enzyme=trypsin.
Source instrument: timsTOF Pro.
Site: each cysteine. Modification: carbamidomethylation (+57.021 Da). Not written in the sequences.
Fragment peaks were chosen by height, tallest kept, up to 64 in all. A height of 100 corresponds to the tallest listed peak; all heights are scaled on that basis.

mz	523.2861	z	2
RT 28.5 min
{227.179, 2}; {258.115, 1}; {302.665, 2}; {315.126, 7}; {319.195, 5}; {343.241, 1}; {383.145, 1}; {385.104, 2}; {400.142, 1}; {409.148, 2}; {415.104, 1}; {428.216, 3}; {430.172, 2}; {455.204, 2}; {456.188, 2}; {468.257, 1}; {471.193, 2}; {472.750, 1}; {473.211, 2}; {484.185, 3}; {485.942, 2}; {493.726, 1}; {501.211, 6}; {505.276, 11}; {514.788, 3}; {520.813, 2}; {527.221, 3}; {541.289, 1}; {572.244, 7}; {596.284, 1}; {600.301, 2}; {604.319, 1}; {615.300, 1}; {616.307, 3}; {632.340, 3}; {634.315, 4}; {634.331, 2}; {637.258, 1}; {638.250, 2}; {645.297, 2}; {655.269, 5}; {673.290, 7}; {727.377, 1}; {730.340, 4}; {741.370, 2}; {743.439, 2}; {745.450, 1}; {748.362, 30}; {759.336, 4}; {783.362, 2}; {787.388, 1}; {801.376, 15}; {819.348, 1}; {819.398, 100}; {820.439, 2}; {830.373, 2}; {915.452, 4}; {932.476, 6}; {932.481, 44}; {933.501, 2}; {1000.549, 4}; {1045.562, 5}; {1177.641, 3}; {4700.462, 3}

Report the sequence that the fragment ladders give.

From precursor m/z 523.2861 and charge 2+, the neutral mass comes to 1044.558 Da.

Beginning at water plus a proton (19.018), read the y ions from the C-terminus:
y 319.195: +300.177 = a gap of unknown composition
y 505.276: +186.081 = W
y 634.315: +129.039 = E
y 748.362: +114.047 = N
y 819.398: +71.036 = A
y 932.481: +113.083 = L/I
Taking the last y ion from MH+ leaves 113.08 = L/I

b fragments, read from the N-terminus, starting with one proton (1.007):
b2 227.179: +226.172 = tentatively L/I + L/I
b 541.289: +314.110 = a gap of unknown composition
b 727.377: +186.088 = W
Step from the last b ion to MH+ less water: 300.18 = a gap of unknown composition

These steps get as far as LLANEW[300.177 Da], leaving the gaps open. L stands for leucine or isoleucine, which have the same mass.

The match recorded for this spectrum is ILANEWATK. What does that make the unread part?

300.177 Da is ATK, whose residues add up to 300.180.
The peptide's calculated mass is 1044.560 Da.

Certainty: 99%
Assignments:
y7: 819.398
y8: 932.481
y6: 748.362
y7-H2O: 801.376
y4: 505.276
int(ANE): 315.126
int(ANEW): 501.211
parent: 1045.562
y3: 319.195
y6-H2O: 730.340
y5: 634.315
y8-NH3: 915.452
y5-H2O: 616.307
int(LANE): 428.216
b2: 227.179
int(NEW): 430.172
b6: 727.377
b5: 541.289